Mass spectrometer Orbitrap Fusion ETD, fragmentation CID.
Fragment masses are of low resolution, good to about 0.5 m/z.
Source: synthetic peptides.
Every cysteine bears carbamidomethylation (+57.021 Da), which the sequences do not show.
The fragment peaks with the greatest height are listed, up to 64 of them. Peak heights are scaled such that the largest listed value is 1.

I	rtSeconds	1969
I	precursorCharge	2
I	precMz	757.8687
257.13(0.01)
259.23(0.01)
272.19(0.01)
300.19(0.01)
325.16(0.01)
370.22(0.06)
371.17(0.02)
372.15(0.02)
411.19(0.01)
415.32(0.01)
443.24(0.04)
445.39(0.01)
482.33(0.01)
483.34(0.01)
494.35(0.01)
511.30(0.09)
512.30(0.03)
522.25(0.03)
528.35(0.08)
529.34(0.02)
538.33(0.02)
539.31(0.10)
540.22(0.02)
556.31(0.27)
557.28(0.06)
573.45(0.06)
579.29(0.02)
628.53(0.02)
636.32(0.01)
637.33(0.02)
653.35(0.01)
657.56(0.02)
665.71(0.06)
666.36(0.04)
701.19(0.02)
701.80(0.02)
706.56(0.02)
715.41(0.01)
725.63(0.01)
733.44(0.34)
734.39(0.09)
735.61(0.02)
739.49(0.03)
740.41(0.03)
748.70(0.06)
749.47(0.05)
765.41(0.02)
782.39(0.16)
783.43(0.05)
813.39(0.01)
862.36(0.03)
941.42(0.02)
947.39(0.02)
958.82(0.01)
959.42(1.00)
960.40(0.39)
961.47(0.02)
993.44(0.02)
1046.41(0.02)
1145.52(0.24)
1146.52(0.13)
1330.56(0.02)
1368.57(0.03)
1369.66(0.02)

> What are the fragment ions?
[(370.22, "b(4)"), (371.17, "b(4) isotope"), (522.25, "y(4)"), (528.35, "a(5)"), (538.33, "b(5)-H2O"), (539.31, "b(5)-NH3"), (540.22, "b(5)-NH3 isotope"), (556.31, "b(5)"), (557.28, "b(5) isotope"), (573.45, "y(10)^2+"), (579.29, "y(5)"), (733.44, "y(7)"), (734.39, "y(7) isotope"), (765.41, "b(7)-NH3"), (782.39, "b(7)"), (783.43, "b(7) isotope"), (941.42, "y(9)-H2O"), (959.42, "y(9)"), (960.40, "y(9) isotope"), (993.44, "b(10)"), (1145.52, "y(10)"), (1146.52, "y(10) isotope"), (1368.57, "b(13)"), (1369.66, "b(13) isotope")]

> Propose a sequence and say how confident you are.
LAGQWPEPGGPYDK (confidence 0.99)

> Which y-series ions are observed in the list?
y4, y5, y7, y9 and y10.

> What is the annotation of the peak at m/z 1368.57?
m/z 1368.57: b(13), the first 13 residues (LAGQWPEPGGPYD), charge 1+.

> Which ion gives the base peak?
m/z 959.42 represents y(9), namely the last 9 residues (PEPGGPYDK), charge 1+.

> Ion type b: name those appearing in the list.
b4, b5, b7, b10 and b13.